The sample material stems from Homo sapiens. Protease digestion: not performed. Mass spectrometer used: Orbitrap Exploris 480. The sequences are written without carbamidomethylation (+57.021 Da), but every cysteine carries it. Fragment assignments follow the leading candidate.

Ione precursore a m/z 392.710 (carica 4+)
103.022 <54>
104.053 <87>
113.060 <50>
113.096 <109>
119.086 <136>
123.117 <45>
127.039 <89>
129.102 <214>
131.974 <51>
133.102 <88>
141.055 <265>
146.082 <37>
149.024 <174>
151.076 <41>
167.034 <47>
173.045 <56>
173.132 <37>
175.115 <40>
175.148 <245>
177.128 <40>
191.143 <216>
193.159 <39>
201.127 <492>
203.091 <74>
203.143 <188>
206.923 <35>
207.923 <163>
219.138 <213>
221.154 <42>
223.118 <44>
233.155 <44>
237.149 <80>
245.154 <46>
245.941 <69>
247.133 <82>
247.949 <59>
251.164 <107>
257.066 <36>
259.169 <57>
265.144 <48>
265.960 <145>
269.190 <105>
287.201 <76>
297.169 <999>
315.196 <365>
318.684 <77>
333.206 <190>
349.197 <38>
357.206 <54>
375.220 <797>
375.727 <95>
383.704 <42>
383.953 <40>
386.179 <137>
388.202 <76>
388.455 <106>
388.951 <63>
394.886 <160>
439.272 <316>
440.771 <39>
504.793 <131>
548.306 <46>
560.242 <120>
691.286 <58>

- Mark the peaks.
  M immonium: 104.05
y5++: 318.68
y6++: 375.22
b3: 386.18
precursor-H2O++++: 388.20
precursor-NH3++++: 388.46
y10+++: 394.89
y7++: 439.27
y8++: 504.79
y9++: 548.31
b5: 560.24
b6: 691.29

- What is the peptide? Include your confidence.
  NRDSSMKLSFRAR
Probability correct: 99%